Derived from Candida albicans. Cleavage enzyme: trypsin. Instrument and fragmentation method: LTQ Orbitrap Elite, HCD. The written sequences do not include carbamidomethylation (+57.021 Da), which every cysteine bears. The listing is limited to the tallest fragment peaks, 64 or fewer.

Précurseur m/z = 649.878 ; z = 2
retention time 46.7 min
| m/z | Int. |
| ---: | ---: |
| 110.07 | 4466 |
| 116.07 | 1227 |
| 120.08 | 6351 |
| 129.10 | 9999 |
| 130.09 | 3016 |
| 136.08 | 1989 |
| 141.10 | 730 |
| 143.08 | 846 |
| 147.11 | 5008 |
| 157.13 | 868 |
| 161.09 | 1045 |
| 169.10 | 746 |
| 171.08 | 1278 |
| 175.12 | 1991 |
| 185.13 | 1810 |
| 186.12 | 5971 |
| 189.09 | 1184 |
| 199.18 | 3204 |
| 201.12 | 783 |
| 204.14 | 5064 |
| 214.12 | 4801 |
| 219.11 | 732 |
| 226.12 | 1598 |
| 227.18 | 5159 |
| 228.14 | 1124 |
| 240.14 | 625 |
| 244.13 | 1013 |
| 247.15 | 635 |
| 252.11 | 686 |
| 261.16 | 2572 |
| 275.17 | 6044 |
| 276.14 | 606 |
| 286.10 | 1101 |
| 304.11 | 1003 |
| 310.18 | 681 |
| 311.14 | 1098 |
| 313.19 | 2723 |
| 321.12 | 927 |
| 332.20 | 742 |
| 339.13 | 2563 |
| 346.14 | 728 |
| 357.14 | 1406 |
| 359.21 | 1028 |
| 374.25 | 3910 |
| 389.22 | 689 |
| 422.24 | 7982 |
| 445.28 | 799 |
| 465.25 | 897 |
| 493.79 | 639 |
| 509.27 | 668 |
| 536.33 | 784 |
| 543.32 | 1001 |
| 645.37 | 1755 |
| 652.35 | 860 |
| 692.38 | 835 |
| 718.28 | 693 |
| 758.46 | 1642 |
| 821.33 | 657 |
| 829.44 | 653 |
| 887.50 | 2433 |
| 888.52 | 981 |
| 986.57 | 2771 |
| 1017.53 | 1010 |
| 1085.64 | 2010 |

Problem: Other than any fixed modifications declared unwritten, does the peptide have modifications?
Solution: Nope.

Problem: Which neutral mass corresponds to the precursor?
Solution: 1297.741 Da [(m/z − 1.00728) × 2].

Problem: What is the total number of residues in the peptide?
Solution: 12 amino acid residues.

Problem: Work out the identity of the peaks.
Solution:
m/z 175.12: y1
m/z 359.21: y3
m/z 645.37: y6
m/z 758.46: y7
m/z 887.50: y8
m/z 986.57: y9
m/z 493.79: y9++
m/z 1085.64: y10
m/z 543.32: y10++
m/z 214.12: b2
m/z 313.19: b3
m/z 186.12: a2

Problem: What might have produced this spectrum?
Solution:
1) NVVVELSAKPSR (99%)
Probable second peptide in the scan: STDYHNLGFNK (2+, m/z 648.30): y1 147.11, b2 189.09, y2 261.16, b3 304.11, y4 465.25, y6 692.38, b6 718.28, y7 829.44